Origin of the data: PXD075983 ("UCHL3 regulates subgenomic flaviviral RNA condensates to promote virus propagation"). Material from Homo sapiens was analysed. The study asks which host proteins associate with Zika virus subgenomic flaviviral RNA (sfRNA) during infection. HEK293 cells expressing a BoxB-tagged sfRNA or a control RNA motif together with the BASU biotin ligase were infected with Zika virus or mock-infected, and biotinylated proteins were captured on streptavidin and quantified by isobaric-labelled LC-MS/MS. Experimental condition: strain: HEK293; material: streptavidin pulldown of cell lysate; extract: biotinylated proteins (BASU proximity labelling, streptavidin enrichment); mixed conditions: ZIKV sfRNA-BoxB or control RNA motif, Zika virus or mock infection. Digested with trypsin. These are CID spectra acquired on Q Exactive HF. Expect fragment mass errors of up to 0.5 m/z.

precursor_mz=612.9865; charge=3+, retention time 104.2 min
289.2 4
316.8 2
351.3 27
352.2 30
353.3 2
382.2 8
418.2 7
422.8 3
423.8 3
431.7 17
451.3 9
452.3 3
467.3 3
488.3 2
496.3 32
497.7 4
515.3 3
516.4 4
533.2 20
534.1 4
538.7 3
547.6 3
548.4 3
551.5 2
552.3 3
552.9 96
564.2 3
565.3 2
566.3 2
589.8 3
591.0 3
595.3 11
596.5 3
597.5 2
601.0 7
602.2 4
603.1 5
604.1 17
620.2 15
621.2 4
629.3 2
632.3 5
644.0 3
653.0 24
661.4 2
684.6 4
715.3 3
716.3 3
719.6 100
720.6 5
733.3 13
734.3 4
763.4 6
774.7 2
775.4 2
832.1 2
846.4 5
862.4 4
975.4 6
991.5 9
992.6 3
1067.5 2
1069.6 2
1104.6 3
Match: [TMTpro]-AQQMVEILSDENR 99%
Modifications: a TMTpro tag on the N-terminus
Formula: C70[13C]7H130N20[15N]2O27S
Calculated mass: 1835.9372 Da
Error: +0.3 ppm
Matched intensity: 50%
Cleavages seen: 9 of 12
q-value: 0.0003
Protein match: Angiomotin (AMOT, Q4VCS5)
Residues: 434-446
Organism: Homo sapiens
Assigned peaks:
m/z 289.2: y2
m/z 418.2: y3
m/z 533.2: y4
m/z 620.2: y5
m/z 733.3: y6
m/z 846.4: y7
m/z 975.4: y8
m/z 488.3: y8^2+
m/z 632.3: b3
m/z 763.4: b4
m/z 382.2: b4^2+
m/z 862.4: b5
m/z 431.7: b5^2+
m/z 991.5: b6
m/z 496.3: b6^2+
m/z 1104.6: b7
m/z 552.9: b7^2+
m/z 653.0: b9^2+
m/z 515.3: y4-18
m/z 715.3: y6-18
m/z 534.1: y4 isotope
m/z 621.2: y5 isotope
m/z 734.3: y6 isotope
m/z 992.6: b6 isotope